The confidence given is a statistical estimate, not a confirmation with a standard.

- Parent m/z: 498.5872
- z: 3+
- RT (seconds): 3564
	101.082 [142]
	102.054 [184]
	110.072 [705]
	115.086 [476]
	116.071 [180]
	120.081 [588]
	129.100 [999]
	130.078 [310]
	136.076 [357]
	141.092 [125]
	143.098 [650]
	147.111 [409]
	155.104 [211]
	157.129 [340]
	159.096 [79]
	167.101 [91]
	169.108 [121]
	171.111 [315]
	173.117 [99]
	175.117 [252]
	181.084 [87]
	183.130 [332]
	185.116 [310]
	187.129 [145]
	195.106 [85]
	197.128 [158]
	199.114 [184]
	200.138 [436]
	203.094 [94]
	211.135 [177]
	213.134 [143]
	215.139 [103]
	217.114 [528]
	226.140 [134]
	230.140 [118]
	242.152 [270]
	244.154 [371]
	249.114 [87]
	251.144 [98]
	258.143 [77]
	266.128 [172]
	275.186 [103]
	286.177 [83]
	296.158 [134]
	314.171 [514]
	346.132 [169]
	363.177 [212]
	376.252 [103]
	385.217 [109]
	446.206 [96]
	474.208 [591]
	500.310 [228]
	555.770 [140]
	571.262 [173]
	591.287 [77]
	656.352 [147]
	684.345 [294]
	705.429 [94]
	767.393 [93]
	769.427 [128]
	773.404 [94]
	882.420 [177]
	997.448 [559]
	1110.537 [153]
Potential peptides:
  AAVAAIDDDEFTKK, probability 0.99
Molecular formula: C65H104N16O24
Theoretical neutral mass: 1492.7409 Da
Precursor error: -0.8 ppm
Bond coverage: 8 of 13
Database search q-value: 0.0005
From protein: Histidinol-phosphate aminotransferase (hisC, A8FKA6)
Protein's organism: Campylobacter jejuni
Neutral mass: 1492.740 Da
Peaks accounted for:
- 102.054: immonium E
- 115.086: a2
- 120.081: immonium F
- 147.111: y1
- 242.152: b3
- 376.252: y3
- 555.770: y9^2+
- 591.287: y10^2+
- 767.393: y6
- 882.420: y7
- 997.448: y8
- 1110.537: y9

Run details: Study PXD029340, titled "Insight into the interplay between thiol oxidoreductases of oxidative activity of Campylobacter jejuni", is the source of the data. The sample was sourced from Campylobacter jejuni subsp. jejuni 81116. Periplasmic extracts (TSE osmotic shock), TCA precipitation, TCEP reduction, MMTS blocking, trypsin digestion, Oasis SPE; nanoAcquity UPLC BEH C18 (160 min ACN gradient) coupled to Q Exactive; pooled samples also measured in three m/z ranges. Sample details: strain: 81116; genome: CP000814; material: cells; extract: periplasmic proteins (osmotic shock, TCA precipitation); medium: BHI with 5% fetal bovine serum; time: 16-18 h; setting: microaerobic, 37 °C. The enzyme used for digestion was trypsin. Analysis was carried out on Q Exactive.